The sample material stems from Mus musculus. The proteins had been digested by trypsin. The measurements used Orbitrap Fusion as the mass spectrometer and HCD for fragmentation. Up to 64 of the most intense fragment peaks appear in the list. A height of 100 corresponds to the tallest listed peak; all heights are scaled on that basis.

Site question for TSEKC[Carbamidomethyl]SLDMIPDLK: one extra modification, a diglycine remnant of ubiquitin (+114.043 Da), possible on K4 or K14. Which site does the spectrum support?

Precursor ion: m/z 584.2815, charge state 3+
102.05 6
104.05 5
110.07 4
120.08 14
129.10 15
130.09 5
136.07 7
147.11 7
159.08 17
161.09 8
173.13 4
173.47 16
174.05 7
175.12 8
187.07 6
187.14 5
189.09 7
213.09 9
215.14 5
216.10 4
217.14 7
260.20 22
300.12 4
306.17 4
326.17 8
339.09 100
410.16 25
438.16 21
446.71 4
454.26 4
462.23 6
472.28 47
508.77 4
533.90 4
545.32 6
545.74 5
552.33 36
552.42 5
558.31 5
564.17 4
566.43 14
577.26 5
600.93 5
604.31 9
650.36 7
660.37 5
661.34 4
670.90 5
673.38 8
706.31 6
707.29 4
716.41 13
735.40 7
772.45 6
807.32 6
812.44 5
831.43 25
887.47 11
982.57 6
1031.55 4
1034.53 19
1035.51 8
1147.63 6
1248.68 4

y2 at 260.20, y4 at 472.28 and y7 at 831.43: consistent with K4, not with K14. The modified residue is K4: TSEK[GG]C[Carbamidomethyl]SLDMIPDLK.

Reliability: firm
Peak annotations: imm. E (102.05), imm. M (104.05), y1-H2O (129.10), y1-NH3 (130.09), y1 (147.11), a2 (161.09), b2 (189.09), y2 (260.20), b3-H2O (300.12), internal IPD (326.17), y4-H2O (454.26), y4 (472.28), y6 (716.41), b6 (807.32), y7 (831.43), y9 (1031.55)